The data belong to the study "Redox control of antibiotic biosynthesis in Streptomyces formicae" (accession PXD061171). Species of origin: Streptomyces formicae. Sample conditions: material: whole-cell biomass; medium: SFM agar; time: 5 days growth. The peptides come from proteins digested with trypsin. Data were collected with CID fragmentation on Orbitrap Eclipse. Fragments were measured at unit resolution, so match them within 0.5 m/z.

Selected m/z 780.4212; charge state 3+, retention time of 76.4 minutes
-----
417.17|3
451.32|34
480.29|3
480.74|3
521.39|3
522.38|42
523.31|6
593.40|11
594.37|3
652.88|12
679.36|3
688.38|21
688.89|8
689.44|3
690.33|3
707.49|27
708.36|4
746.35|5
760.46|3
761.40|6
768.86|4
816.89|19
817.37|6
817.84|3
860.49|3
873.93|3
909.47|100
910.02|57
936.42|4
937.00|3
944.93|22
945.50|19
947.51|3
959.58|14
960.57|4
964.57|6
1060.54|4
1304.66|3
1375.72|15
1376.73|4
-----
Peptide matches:
#1 [TMTpro]-IADAAGGVTDEAWANAAK[TMTpro]: 99%
Formula: C90[13C]14H165N23[15N]4O33 | Precursor error: +0.1 ppm | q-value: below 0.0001 | Protein match: 4-carboxymuconolactone decarboxylase domain/alkylhydroperoxidase AhpD family core domain protein (KY5_1100, A0A291Q3M5) | Taxon: Streptomyces formicae | Measured neutral mass: 2338.242 Da
Peak annotations:
y1+ 451.32
y2+ 522.38
y3+ 593.40
y4+ 707.49
y6+ 964.57
y12++ 768.86
b5+ 746.35
b7+ 860.49
b8+ 959.58
b9+ 1060.54
b11+ 1304.66
b11++ 652.88
b12+ 1375.72
b12++ 688.38
b14++ 816.89
b15++ 873.93
b16++ 909.47
b17++ 944.93
y5-NH3+ 761.40
y6-NH3+ 947.51
b12-H2O++ 679.36
y2+ iso1 523.31
y3+ iso1 594.37
y4+ iso1 708.36
b8+ iso1 960.57
b12+ iso1 1376.73